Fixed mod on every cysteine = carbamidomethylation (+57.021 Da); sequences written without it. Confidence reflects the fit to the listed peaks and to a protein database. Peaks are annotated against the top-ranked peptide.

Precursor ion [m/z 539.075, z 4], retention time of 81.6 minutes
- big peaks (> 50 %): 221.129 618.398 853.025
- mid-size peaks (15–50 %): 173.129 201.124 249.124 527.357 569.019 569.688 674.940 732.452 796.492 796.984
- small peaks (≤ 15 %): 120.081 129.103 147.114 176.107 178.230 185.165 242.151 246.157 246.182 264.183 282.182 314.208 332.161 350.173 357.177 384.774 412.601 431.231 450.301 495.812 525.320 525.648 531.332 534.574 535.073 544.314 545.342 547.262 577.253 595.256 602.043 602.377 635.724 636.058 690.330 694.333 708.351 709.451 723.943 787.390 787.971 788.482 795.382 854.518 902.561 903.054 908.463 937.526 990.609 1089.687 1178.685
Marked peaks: F immonium = 120.081, y1-H2O = 129.103, y1 = 147.114, internal TV-CO = 173.129, internal TV = 201.124, a2 = 221.129, internal LQ = 242.151, y2 = 246.182, b2 = 249.124, y5 2+ = 264.183, internal PAI = 282.182, internal TVL = 314.208, b3-H2O = 332.161, b3 = 350.173, internal LQD = 357.177, y7 2+ = 384.774, y11 3+ = 412.601, b4-H2O = 431.231, y12 3+ = 450.301, y5 = 527.357, p-H2O 4+ = 534.574, b5-H2O = 544.314, y15 3+ = 569.019, y16 3+ = 602.043, y16 3+ M+1 = 602.377, y11 2+ = 618.398, y17 3+ = 635.724, y17 3+ M+1 = 636.058, y12 2+ = 674.940, y13-NH3 2+ = 723.943, y13 2+ = 732.452, y14-NH3 2+ = 787.971, y14 2+ = 796.492, y15 2+ = 853.025, y16 2+ = 902.561, y16 2+ M+1 = 903.054
Assignment: TFTVLQDIPVRDLKPAIVK [99%]
Modifications: none
Chemical formula: C100H169N25O27
Calculated mass: 2152.2620 Da
Intensity explained: 76%
Cleavages seen: 11 of 18
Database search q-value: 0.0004
Protein's organism: Bos taurus

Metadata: Origin (species): Mus musculus. The study examines how small extracellular vesicles released by pancreatic beta cells exposed to pro-inflammatory cytokines affect beta-cell function and islet inflammation. Proteomics compared small EVs from cytokine-treated and untreated MIN6 mouse beta cells. The sample: strain: MIN6; material: small extracellular vesicles from beta cells; treatment: pro-inflammatory cytokines. The enzyme used for digestion was trypsin. Fragmentation: HCD; instrument: Orbitrap Fusion Lumos.